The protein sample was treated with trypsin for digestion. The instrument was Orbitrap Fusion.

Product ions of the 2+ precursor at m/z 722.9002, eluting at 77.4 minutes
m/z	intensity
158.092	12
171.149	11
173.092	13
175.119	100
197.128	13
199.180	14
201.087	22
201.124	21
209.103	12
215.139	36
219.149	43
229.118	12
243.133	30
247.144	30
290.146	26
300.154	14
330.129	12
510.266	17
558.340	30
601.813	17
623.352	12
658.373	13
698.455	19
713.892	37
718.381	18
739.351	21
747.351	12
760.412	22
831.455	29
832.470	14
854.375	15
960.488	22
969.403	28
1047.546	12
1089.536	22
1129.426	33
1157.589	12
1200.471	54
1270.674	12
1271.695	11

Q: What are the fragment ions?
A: 175.119 = y1 | 713.892 = precursor-H2O++ | 558.340 = y10++ | 201.087 = b2 | 698.455 = y6 | 658.373 = y12++ | 173.092 = a2 | 747.351 = b7 | 158.092 = y1-NH3 | 330.129 = b3 | 1270.674 = b12 | 1157.589 = b11

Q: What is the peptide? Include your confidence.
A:
1. EAEFGGRPVTLLR (99%)
Probable co-eluting peptide: VFAC[+57.0215]DDSYWQR, charge 2, m/z 723.81; its peaks: 247.144 = b2 | 739.351 = y5 | 854.375 = y6 | 969.403 = y7 | 1200.471 = y9